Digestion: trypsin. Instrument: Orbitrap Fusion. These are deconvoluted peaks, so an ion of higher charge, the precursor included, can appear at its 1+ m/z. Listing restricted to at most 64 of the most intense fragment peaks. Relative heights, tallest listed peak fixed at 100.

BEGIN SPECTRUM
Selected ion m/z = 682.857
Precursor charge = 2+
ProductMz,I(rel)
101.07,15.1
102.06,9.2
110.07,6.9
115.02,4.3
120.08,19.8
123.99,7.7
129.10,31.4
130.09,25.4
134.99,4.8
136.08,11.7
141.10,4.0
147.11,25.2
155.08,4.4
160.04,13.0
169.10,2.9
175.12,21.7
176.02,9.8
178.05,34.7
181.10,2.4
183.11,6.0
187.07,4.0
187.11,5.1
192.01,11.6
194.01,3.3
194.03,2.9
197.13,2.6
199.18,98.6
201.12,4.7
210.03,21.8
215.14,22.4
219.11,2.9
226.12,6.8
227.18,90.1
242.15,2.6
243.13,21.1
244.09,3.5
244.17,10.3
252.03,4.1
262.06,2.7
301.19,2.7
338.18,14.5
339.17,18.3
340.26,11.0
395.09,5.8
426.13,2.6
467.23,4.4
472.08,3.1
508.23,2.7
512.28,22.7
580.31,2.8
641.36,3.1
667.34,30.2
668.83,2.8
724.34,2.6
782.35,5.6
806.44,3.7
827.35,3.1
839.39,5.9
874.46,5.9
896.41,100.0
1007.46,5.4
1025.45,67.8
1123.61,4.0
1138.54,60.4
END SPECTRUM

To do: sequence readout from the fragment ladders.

A precursor at m/z 682.857 with charge 2+ means a neutral mass of 1363.699 Da.

y series, read from the C-terminus, beginning at water plus a proton (19.018):
y1 175.12: +156.10 = R
y2 338.18: +163.06 = Y
y3 467.23: +129.05 = E
y4 580.31: +113.08 = L/I
y5 667.34: +87.03 = S
y7 839.39: +172.05 = tentatively D + G, order unknown
y8 896.41: +57.02 = G
y9 1025.45: +129.04 = E
y10 1138.54: +113.09 = L/I
Difference between MH+ and the last y ion: 226.17 = possibly L/I + L/I

Series: b; read from: N-terminus; start: a proton (1.007):
b2 227.18: +226.17 = possibly L/I + L/I
b3 340.26: +113.08 = L/I

Combined: {226.17}LEG{172.05}SLEYR. These steps give only the mass of each gap. Any L could be I.

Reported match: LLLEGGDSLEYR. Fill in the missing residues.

226.17 Da is LL, whose residues add up to 226.168.
172.05 Da is GD, whose residues add up to 172.048.
Total: 1363.698 Da calculated, 1363.699 Da from the precursor.

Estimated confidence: almost certain
Identified fragments: 102.06 imm. E; 136.08 imm. Y; 175.12 y1+; 183.11 internal-SL-H2O; 187.07 internal-EG; 199.18 a2+; 201.12 internal-SL; 215.14 internal-LE-CO; 227.18 b2+; 243.13 internal-LE; 244.09 internal-EGG; 338.18 y2+; 340.26 b3+; 467.23 y3+; 580.31 y4+; 667.34 y5+; 839.39 y7+; 896.41 y8+; 1025.45 y9+; 1138.54 y10+